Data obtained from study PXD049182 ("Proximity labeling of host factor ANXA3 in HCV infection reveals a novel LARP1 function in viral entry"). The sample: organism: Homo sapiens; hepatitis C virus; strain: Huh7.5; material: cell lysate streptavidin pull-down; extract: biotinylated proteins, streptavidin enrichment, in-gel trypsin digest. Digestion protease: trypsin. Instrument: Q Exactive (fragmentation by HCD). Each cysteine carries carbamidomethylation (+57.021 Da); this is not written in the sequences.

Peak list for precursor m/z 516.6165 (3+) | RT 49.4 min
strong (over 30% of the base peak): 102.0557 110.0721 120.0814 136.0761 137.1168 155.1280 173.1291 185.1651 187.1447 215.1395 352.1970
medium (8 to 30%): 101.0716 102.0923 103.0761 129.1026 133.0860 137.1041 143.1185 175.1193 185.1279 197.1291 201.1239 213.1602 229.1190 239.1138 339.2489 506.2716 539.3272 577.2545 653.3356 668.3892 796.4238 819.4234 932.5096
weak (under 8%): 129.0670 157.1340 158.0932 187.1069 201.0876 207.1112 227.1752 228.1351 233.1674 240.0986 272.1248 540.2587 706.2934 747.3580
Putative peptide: THLPGFVEQAEALK[+8.0142]
Probability: 99%
Mods: a heavy SILAC label on K14; Molecular formula: C64[13C]6H110N16[15N]2O21; Cleavages seen: 8 of 13
What each peak is: 101.0716: immonium Q, 102.0557: immonium E, 110.0721: immonium H, 120.0814: immonium F, 137.1168: y(1)-18, 155.1280: y(1), 239.1138: b(2), 272.1248: internal AEA, 339.2489: y(3), 352.1970: b(3), 506.2716: b(5), 539.3272: y(5), 653.3356: b(6), 796.4238: y(7)